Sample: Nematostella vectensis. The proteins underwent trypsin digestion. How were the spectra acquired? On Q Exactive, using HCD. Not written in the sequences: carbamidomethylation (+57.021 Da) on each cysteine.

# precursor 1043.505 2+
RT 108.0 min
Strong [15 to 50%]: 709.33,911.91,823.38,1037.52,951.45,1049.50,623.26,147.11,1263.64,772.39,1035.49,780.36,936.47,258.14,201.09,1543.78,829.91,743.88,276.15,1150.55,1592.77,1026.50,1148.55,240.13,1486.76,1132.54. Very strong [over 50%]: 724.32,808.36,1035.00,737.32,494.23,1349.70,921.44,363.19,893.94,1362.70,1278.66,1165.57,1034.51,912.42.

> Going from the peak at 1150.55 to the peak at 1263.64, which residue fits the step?
Delta = 113.09; match: leucine or isoleucine (L/I) (residue mass 113.08).

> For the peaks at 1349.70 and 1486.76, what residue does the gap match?
Peak-to-peak difference 137.06; matches histidine (H), residue mass 137.06.

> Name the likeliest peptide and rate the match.
ALDGADGHAIQTLVTEMSEK
Probability correct: 90%
Alternatives: nothing close

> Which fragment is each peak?
mz,ion
147.11,y1
276.15,y2
363.19,y3
494.23,y4
724.32,y6
823.38,y7
936.47,y8
1037.52,y9
1165.57,y10
1278.66,y11
1349.70,y12
1486.76,y13
743.88,y13(2+)
1543.78,y14
772.39,y14(2+)
829.91,y15(2+)
893.94,y17(2+)
951.45,y18(2+)
737.32,b8
808.36,b9
921.44,b10
1049.50,b11
1150.55,b12
1263.64,b13
1362.70,b14
1592.77,b16
258.14,y2-H2O
1148.55,y10-NH3
1132.54,b12-H2O
709.33,a8
780.36,a9
1034.51,precursor-H2O(2+)
1035.00,precursor-NH3(2+)

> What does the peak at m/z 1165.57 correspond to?
You are looking at y10 at m/z 1165.57, which corresponds to the last 10 residues (QTLVTEMSEK), charge 1+.

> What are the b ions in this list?
b8, b9, b10, b11, b12, b13, b14 and b16.

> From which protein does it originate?
NADH-ubiquinone oxidoreductase 75 kDa subunit, mitochondrial (NEMVEDRAFT_v1g226219, A7RI03), residues 488 to 507.